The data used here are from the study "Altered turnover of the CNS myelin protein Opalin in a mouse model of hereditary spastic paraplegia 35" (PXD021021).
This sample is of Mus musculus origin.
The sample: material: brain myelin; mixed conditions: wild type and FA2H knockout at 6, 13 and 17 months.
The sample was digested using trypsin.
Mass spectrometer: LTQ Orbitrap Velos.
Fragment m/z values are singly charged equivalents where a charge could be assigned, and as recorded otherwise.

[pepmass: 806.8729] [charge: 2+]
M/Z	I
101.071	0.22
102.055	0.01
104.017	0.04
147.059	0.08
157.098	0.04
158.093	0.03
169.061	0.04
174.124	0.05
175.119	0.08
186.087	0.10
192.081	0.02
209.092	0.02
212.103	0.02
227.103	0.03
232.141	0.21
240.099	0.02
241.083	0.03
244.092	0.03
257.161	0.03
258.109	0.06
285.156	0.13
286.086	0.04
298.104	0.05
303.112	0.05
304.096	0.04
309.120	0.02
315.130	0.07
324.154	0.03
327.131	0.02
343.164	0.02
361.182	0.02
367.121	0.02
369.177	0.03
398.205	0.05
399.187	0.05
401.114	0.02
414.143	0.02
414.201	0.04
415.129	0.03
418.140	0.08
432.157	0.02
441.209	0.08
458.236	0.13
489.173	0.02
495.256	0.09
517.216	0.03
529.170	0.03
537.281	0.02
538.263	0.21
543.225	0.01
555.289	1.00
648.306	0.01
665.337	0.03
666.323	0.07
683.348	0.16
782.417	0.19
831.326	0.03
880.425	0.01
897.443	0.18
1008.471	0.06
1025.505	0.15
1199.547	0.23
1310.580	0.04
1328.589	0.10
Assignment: VGQEC(pam)QDVQPPEGR
Reliability: secure, 99%
Other contenders: n/a
Chemical formula: C65H105N21O25S | Calculated monoisotopic mass: 1611.7311 Da | Bonds covered: 12 of 13 | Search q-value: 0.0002 | Precursor neutral mass: 1611.731 Da | Order not fixed by the main ion series: V1-G2
Matched peaks:
101.071 imm. Q
102.055 imm. E
157.098 b2
158.093 y1-NH3
175.119 y1
186.087 GQ internal
209.092 PE-H2O internal
227.103 PE internal
232.141 y2
240.099 QE-H2O internal
244.092 QD internal
257.161 a3
258.109 QE internal
285.156 b3
286.086 EC(pam)-H2O internal
303.112 C(pam)Q internal
304.096 EC(pam) internal
315.130 GQE internal
324.154 PPE internal
343.164 QDV internal
361.182 y3
414.143 QEC(pam)-H2O internal
414.201 b4
418.140 C(pam)QD internal
432.157 QEC(pam) internal
441.209 y4-NH3
458.236 y4
537.281 y5-H2O
538.263 y5-NH3
555.289 y5
665.337 y6-H2O
666.323 y6-NH3
683.348 y6
782.417 y7
831.326 b7
880.425 y8-NH3
897.443 y8
1008.471 y9-NH3
1025.505 y9
1199.547 y10
1310.580 y11-H2O
1328.589 y11